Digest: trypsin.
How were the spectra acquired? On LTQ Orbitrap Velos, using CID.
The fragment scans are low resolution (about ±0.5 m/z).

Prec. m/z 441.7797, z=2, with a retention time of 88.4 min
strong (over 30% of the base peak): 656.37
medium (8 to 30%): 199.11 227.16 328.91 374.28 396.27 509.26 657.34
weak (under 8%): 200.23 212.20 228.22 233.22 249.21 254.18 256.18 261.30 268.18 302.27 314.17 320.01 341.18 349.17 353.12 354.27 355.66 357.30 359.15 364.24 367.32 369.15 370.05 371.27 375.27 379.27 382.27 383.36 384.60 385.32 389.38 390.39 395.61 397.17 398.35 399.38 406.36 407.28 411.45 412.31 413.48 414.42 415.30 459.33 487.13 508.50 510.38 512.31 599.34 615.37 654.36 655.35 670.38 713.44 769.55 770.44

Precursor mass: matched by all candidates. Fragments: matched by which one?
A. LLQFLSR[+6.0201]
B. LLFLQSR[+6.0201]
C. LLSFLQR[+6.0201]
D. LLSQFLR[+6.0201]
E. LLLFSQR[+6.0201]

(B)

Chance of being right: 0.99
Peak annotations:
mz,ion
656.37,y5
509.26,y4
396.27,y3
199.11,a2
657.34,y5 M+1
227.16,b2
328.91,y5^2
374.28,b3
268.18,y2
397.17,y3 M+1
385.32,y6^2
769.55,y6
459.33,a4
510.38,y4 M+1
615.37,b5
375.27,b3 M+1
770.44,y6 M+1